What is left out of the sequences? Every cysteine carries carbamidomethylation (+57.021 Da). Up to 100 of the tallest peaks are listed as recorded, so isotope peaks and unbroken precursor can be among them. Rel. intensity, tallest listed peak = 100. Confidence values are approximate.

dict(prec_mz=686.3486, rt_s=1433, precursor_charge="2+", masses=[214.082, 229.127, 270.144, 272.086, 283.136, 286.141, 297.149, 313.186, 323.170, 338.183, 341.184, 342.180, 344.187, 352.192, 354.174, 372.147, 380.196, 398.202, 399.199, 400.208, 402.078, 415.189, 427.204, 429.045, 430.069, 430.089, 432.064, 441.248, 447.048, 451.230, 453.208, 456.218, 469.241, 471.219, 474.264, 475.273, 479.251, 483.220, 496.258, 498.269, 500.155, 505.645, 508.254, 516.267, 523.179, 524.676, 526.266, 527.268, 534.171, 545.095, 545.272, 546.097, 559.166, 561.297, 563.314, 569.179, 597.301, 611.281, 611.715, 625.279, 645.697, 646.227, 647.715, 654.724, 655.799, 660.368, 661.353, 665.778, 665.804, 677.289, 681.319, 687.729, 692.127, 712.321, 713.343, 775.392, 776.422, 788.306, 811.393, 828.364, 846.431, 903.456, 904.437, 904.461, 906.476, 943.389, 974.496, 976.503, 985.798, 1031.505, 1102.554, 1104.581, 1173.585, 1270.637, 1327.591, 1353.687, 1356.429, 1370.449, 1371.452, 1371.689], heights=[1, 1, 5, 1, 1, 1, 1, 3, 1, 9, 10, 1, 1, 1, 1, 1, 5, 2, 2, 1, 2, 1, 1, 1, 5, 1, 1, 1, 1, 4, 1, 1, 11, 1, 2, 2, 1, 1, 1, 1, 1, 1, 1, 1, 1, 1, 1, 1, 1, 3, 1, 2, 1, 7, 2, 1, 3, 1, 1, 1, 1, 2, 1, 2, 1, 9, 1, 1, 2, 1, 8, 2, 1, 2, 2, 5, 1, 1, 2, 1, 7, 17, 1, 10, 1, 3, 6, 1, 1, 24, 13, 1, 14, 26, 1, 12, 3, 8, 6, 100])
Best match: TPAAGAGADVSGIER, 99%
Precursor error: +2.7 ppm | Intensity explained: 69% | Residues whose order the peaks leave open: G12-R15
Marked peaks:
| m/z | ion |
|---|---|
| 270.144 | b3+ |
| 286.141 | int ADV |
| 313.186 | a4+ |
| 323.170 | b4-H2O+ |
| 341.184 | b4+ |
| 380.196 | b5-H2O+ |
| 398.202 | b5+ |
| 441.248 | a6+ |
| 451.230 | b6-H2O+ |
| 469.241 | b6+ |
| 474.264 | y4+ |
| 498.269 | a7+ |
| 508.254 | b7-H2O+ |
| 516.267 | y11++ |
| 526.266 | b7+ |
| 561.297 | y5+ |
| 597.301 | b8+ |
| 660.368 | y6+ |
| 712.321 | b9+ |
| 775.392 | y7+ |
| 811.393 | b10+ |
| 846.431 | y8+ |
| 903.456 | y9+ |
| 904.461 | y9+ M+1 |
| 974.496 | y10+ |
| 1031.505 | y11+ |
| 1102.554 | y12+ |
| 1173.585 | y13+ |
| 1270.637 | y14+ |
| 1371.689 | precursor+ |

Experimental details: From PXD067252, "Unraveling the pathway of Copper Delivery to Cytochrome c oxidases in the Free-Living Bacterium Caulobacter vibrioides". Species of origin: Caulobacter vibrioides NA1000. Sample conditions: strain: NA1000; material: whole cells. Digestion enzyme: trypsin. Instrument: timsTOF Pro.